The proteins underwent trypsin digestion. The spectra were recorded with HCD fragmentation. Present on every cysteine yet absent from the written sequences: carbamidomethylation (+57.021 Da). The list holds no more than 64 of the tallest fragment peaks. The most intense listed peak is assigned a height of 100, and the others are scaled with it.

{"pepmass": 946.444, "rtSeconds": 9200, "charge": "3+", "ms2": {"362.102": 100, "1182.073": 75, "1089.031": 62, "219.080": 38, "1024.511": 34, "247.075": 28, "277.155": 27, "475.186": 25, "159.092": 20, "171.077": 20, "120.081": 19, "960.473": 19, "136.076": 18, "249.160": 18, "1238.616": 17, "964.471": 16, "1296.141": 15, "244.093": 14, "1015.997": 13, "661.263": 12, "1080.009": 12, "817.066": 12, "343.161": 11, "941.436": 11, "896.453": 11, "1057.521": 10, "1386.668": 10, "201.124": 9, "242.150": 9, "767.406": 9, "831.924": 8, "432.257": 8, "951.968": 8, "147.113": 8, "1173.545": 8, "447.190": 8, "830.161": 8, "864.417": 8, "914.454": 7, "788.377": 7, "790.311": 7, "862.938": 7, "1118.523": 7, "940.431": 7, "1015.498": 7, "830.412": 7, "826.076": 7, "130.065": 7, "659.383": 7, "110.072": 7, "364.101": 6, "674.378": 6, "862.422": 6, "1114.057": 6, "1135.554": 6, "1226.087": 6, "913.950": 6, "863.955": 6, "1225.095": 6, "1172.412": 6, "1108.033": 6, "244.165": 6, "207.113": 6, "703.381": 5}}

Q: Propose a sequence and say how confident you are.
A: DMDLWEQQEEERITTMQLEREK
How sure: confident, 99%
Other contenders: none close

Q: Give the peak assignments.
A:
147.11 → y1
159.09 → imm. W
219.08 → a2
242.15 → internal QL
247.08 → b2
362.10 → b3
432.26 → y3
447.19 → a4
475.19 → b4
661.26 → b5
674.38 → y5
767.41 → y12^2
790.31 → b6
826.08 → y19^3
831.92 → y13^2
864.42 → y20^3
896.45 → y14^2
940.43 → p-H2O^3
951.97 → y15-NH3^2
960.47 → y15^2
1015.50 → y16-H2O^2
1016.00 → y16-NH3^2
1024.51 → y16^2
1080.01 → y17-H2O^2
1089.03 → y17^2
1173.55 → y18-NH3^2
1182.07 → y18^2
1238.62 → y19^2
1296.14 → y20^2